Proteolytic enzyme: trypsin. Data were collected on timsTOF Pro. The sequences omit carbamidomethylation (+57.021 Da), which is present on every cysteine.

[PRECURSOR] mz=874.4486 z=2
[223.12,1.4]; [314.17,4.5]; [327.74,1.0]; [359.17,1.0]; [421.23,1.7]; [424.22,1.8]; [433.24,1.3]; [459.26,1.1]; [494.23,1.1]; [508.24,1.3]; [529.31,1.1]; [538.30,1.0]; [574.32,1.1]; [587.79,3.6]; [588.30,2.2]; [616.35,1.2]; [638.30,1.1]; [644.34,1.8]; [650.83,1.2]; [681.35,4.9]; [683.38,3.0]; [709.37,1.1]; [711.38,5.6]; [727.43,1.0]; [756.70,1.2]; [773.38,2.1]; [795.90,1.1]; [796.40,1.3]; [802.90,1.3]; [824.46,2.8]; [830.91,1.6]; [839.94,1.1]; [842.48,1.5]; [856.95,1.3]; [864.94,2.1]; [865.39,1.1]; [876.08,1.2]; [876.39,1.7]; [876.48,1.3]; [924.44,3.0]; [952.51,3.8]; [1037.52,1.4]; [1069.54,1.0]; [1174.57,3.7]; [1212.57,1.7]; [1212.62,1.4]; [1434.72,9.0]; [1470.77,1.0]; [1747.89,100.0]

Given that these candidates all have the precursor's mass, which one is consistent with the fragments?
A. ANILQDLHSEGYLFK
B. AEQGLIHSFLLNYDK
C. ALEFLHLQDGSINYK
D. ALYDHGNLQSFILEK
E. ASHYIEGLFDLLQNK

C
Ion types: b and y; matched: 0 for A, 0 for B, 13 for C, 0 for D and 0 for E.

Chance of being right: 0.99
Marked peaks: 314.17 b(3), 424.22 y(3), 574.32 b(5), 587.79 y(10)++, 644.34 y(11)++, 681.35 y(6), 683.38 a(6), 711.38 b(6), 773.38 y(13)-H2O++, 824.46 b(7), 924.44 y(8), 952.51 b(8), 1037.52 y(9), 1174.57 y(10), 1434.72 y(12), 1747.89 p